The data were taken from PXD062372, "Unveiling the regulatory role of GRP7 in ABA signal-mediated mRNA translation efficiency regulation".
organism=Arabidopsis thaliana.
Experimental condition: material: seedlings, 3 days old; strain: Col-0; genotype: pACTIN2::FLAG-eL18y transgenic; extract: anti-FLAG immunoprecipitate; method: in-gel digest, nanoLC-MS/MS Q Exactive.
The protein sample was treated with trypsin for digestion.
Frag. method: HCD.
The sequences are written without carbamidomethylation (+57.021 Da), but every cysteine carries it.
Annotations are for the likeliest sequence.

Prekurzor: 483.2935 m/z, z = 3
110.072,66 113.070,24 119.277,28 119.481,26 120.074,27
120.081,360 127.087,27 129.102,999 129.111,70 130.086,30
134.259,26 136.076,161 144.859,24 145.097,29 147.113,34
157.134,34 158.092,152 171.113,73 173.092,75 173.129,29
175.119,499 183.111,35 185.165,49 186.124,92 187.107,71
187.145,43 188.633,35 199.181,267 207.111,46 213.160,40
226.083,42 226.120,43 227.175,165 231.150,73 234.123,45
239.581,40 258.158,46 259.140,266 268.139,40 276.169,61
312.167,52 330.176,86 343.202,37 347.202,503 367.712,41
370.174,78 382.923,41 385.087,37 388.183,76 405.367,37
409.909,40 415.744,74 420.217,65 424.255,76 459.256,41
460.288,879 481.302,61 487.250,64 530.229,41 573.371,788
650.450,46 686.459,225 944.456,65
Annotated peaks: 460.29 y4; 573.37 y5; 347.20 y3; 175.12 y1; 120.08 imm. F; 199.18 internal IL-CO; 259.14 b2-NH3; 686.46 y6; 227.18 internal IL; 158.09 y1-NH3; 186.12 internal GK; 330.18 y3-NH3; 388.18 internal SGKD; 173.09 internal AT; 420.22 b4; 276.17 b2; 185.17 internal VI-CO; 258.16 b2-H2O; 213.16 internal VI; 145.10 internal AT-CO
Potential peptides:
1. KFSGKDVILIATR (secure)
PTMs: none
Calculated monoisotopic mass: 1446.8558 Da
Error: +1.9 ppm
Explained intensity: 61%
Bond coverage: 7 of 12
Organism: Arabidopsis thaliana
Order taken from the database: K1-F2, S3-G4, K5-V7, A11-T12